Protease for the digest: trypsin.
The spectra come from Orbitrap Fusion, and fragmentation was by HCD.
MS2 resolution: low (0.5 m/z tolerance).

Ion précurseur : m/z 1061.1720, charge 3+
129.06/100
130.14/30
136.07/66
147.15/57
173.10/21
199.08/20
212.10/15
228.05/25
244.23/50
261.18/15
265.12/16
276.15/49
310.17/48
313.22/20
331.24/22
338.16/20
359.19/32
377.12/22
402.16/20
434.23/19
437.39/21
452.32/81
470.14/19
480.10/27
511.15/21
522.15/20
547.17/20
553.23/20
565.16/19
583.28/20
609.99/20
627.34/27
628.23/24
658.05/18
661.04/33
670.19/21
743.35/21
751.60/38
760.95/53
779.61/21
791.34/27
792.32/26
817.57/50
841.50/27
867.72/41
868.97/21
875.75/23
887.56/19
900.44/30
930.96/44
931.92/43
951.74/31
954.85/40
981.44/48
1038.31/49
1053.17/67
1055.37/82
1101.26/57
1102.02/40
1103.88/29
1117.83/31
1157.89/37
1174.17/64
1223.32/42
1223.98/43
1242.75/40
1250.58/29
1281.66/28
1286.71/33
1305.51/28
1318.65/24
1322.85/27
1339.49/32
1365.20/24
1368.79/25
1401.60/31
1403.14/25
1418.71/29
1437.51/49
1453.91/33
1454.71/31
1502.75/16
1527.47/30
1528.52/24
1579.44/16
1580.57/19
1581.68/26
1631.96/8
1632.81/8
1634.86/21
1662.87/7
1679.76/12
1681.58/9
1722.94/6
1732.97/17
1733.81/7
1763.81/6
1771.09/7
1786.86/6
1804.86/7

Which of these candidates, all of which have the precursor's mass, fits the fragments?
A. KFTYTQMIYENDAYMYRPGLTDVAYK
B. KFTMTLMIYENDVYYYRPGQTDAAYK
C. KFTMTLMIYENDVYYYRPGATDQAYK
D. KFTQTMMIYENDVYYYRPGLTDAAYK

It's D: KFTQTMMIYENDVYYYRPGLTDAAYK. The b and y ion matches total 12 for A, 14 for B, 12 for C and 23 for D.

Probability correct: 99%
Fragment ions: 129.06 y1-H2O+ | 1055.37 prec-H2O+++ | 452.32 y4+ | 136.07 immonium Y | 1101.26 y18++ | 147.15 y1+ | 276.15 b2+ | 310.17 y2+ | 981.44 b8+ | 1223.32 y20++ | 954.85 y16++ | 1157.89 y19++ | 1453.91 y24++ | 1339.49 y22++ | 359.19 b3-H2O+ | 1401.60 b23++ | 1527.47 y25++ | 791.34 y13++ | 1403.14 y23++ | 377.12 b3+ | 434.23 y4-H2O+ | 1502.75 b12+ | 1679.76 y14+ | 1662.87 y14-NH3+